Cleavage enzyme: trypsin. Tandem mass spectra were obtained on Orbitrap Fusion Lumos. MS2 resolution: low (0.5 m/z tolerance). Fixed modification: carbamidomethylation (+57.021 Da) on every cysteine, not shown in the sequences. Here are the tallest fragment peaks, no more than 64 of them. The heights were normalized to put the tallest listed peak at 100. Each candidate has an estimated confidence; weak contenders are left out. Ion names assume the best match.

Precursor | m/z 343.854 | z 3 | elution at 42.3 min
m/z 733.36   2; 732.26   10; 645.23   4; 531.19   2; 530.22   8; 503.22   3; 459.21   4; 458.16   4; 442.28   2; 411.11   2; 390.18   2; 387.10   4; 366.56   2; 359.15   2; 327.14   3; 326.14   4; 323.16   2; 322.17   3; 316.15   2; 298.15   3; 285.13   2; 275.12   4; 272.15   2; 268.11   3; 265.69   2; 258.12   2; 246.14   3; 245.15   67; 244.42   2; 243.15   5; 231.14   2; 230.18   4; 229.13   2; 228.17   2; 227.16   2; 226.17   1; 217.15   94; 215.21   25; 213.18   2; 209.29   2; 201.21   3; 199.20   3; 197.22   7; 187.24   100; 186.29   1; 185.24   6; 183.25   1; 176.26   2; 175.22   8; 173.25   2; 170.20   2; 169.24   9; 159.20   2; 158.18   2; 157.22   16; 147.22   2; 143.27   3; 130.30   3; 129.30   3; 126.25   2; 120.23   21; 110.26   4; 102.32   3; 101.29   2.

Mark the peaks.
y1 175.22, y2 322.17, y3 459.21, y4 530.22, y4++ 265.69, y5 645.23, y6 732.26, y6+++ 245.15, b3 298.15, F immonium 120.23, y4 isotope 531.19, y6 isotope 733.36

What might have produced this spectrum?
1. LALSDAHFR, probability 99%

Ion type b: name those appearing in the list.
b3.

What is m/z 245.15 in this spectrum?
m/z 245.15 is identified as y6+++, representing the last 6 residues (SDAHFR), charge 3+.

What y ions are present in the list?
y1, y2, y3, y4, y5 and y6.